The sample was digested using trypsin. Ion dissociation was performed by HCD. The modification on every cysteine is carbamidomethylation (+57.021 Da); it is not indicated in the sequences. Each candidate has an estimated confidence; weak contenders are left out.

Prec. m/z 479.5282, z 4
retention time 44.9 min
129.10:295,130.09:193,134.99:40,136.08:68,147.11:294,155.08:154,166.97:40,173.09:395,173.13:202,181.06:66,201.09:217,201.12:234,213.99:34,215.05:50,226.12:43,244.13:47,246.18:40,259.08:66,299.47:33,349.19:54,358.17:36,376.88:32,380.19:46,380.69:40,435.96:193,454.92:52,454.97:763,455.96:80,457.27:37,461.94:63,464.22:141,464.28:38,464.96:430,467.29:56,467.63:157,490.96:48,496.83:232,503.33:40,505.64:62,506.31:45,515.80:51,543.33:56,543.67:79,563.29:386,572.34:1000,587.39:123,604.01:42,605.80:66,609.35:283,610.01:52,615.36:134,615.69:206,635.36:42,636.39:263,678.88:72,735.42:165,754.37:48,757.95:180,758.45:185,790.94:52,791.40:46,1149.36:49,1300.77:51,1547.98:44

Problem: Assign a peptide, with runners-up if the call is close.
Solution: AESIDKKISRLDAELVK
Certainty: high, 99%
Not ruled out: none found

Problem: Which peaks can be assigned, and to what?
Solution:
- 129.10: y1-H2O
- 130.09: y1-NH3
- 147.11: y1
- 173.09: a2
- 201.09: b2
- 246.18: y2
- 376.88: b10³⁺
- 467.29: y12³⁺
- 505.64: y13³⁺
- 515.80: y9²⁺
- 543.33: y14³⁺
- 543.67: y14³⁺ 13C
- 572.34: y10²⁺
- 615.36: y16³⁺
- 615.69: y16³⁺ 13C
- 636.39: y11²⁺
- 678.88: b12²⁺
- 757.95: y13²⁺
- 758.45: y13²⁺ 13C

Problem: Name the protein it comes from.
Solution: Charged multivesicular body protein 5 (CHMP5, Q9NZZ3), residues 28 to 44.